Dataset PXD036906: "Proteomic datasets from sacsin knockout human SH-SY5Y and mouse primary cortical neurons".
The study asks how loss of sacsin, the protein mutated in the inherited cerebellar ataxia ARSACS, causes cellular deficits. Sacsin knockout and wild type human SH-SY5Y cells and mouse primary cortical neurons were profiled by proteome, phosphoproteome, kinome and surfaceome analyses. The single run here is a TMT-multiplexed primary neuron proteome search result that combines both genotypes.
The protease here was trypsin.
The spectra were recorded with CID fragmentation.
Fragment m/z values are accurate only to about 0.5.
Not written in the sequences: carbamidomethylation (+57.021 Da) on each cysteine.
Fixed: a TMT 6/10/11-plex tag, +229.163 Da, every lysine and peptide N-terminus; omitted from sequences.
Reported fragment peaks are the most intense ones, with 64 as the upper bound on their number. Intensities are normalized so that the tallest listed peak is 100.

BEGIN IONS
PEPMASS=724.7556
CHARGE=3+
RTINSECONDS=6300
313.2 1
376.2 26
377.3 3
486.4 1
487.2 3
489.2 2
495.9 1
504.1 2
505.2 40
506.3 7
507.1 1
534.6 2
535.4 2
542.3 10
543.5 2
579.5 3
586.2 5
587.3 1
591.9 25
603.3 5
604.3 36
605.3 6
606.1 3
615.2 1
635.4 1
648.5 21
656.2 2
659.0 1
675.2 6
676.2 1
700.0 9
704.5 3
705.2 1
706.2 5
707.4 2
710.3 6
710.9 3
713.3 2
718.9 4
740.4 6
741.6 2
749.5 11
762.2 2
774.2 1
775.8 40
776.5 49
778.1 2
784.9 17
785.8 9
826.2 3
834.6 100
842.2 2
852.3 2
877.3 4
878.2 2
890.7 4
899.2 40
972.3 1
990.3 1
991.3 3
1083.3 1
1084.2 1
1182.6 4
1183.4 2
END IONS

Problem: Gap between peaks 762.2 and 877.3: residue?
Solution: Difference 115.1, in line with aspartate (D) (residue mass 115.0).

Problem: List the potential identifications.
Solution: LAAELDQLVIDSAVEK 99%

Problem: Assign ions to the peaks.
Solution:
376.2	y1
505.2	y2
604.3	y3
675.2	y4
762.2	y5
877.3	y6
542.3	b8++
1182.6	b9
591.9	b9++
648.5	b10++
749.5	b12++
784.9	b13++
834.6	b14++
899.2	b15++
740.4	b12-H2O++
775.8	b13-H2O++
377.3	y1 isotope
506.3	y2 isotope
605.3	y3 isotope
676.2	y4 isotope
878.2	y6 isotope
1183.4	b9 isotope

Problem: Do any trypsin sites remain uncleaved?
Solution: None.

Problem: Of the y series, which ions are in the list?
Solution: y1, y2, y3, y4, y5 and y6.